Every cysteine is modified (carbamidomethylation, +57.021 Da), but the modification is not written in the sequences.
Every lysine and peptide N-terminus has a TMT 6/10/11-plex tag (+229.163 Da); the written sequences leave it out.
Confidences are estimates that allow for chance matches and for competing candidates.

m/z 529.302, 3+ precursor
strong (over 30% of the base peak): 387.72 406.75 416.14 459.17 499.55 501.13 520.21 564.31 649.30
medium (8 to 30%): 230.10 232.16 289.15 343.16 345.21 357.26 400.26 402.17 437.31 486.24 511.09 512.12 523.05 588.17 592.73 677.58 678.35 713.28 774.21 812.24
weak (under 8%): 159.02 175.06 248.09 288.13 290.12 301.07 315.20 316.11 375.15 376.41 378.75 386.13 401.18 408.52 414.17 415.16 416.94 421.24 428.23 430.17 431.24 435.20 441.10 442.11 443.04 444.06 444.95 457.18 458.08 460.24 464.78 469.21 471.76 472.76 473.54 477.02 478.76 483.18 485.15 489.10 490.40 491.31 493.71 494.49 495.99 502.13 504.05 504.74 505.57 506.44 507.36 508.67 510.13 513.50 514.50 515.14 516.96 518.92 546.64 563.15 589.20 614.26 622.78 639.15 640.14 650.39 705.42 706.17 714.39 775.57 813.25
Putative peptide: GVVEVVWEGLGGR
Match confidence: almost certain
Competing matches: none
PTMs: only the fixed ones
Theoretical neutral mass: 1584.8827 Da
Cleavages seen: 11 of 12
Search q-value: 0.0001
Species: Mus musculus
Order taken from the database: G1-V2
Annotated peaks:
175.06,y1
232.16,y2
289.15,y3
402.17,y4
459.17,y5
230.10,y5++
588.17,y6
774.21,y7
387.72,y7++
437.31,y8++
386.13,b2
485.15,b3
614.26,b4
713.28,b5
357.26,b5++
812.24,b6
406.75,b6++
499.55,b7++
564.31,b8++
592.73,b9++
649.30,b10++
457.18,a3
159.02,imm(W)
460.24,y5 iso1
589.20,y6 iso1
714.39,b5 iso1
813.25,b6 iso1

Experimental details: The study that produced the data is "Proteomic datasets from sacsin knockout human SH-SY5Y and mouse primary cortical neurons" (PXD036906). Taxon: Mus musculus. Peptides were produced with trypsin as the protease. Fragmentation technique: CID. Fragment masses are of low resolution, good to about 0.5 m/z.